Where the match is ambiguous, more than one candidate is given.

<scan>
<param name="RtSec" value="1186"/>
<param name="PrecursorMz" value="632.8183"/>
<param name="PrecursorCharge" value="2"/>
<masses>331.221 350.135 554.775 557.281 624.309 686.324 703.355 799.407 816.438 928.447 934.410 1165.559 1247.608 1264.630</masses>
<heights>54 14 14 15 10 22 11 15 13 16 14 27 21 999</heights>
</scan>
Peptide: VGYELEQDRR
Reliability: high, 99%
Other candidates: none found
Modifications: none
Formula: C53H85N17O19
Monoisotopic mass: 1263.6208 Da
Mass error: +1.0 ppm
Explained intensity: 97%
Cleavages seen: 5 of 9
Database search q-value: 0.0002
From protein: Cold shock protein (cspC, D9HP82)
Protein positions: 155-164
Identified fragments: y2+ (331.22); y5+ (703.36); y6+ (816.44); y8++ (554.78); y9+ (1165.56); b8+ (934.41); y4-NH3+ (557.28); y5-NH3+ (686.32); y6-NH3+ (799.41); y7-NH3+ (928.45); precursor-NH3++ (624.31); precursor+ (1264.63)

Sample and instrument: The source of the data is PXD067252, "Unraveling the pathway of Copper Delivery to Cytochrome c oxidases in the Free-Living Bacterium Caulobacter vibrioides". Sample: Caulobacter vibrioides NA1000. The sample: strain: NA1000; material: whole cells. Digested with trypsin. Recorded on timsTOF Pro.